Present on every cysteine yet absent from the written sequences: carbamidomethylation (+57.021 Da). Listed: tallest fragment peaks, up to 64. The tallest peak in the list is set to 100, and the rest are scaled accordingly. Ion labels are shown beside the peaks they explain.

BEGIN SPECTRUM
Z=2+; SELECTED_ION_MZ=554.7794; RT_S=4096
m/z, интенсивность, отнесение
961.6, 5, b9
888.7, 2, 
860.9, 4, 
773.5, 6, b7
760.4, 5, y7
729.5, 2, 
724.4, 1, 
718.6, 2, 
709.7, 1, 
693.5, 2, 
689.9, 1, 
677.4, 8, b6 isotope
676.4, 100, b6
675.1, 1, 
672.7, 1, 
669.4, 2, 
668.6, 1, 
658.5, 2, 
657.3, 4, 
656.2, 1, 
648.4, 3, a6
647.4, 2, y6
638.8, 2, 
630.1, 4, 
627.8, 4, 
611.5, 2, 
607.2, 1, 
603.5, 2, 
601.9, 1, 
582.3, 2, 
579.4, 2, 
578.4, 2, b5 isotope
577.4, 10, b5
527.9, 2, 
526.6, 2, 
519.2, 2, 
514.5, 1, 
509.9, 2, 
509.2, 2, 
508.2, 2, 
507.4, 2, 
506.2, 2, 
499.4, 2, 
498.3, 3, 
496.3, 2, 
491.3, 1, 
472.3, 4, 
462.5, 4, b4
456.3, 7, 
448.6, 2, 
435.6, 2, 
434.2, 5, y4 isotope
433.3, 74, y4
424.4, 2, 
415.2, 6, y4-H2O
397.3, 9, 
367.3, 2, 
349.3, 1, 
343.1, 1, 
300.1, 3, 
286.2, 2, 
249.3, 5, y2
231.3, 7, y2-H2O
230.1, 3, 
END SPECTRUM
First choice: GYKIDVPSTE (0.99)
Modifications: none; Formula: C49H77N11O18; Calculated monoisotopic mass: 1107.5448 Da; Intensity explained: 68%; Bonds covered: 7 of 9; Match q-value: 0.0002; From protein: Pyruvate dehydrogenase E1 component subunit alpha, mitochondrial (pda1, Q10489); Residues the ladder does not order: G1-K3

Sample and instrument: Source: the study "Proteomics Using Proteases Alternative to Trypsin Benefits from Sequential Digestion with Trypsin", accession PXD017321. The sample analysed here came from Schizosaccharomyces pombe OY26. Cells lysed in RIPA with protease inhibitors, short in-gel run on 4-12% Bis-Tris gel, reduction/alkylation, in-gel digestion (AspN or GluC, 16 h), C18 StageTip desalting; nanoLC C18 110 min gradient, Orbitrap Elite, top-20 CID in ion trap. Recorded for this sample: strain: oy26; material: whole cell lysate; extract: in-gel digest with GluC. Proteins were cut into peptides with Glu-C. Run on LTQ Orbitrap Elite, fragmented with CID. Fragment tolerance: 0.5 m/z.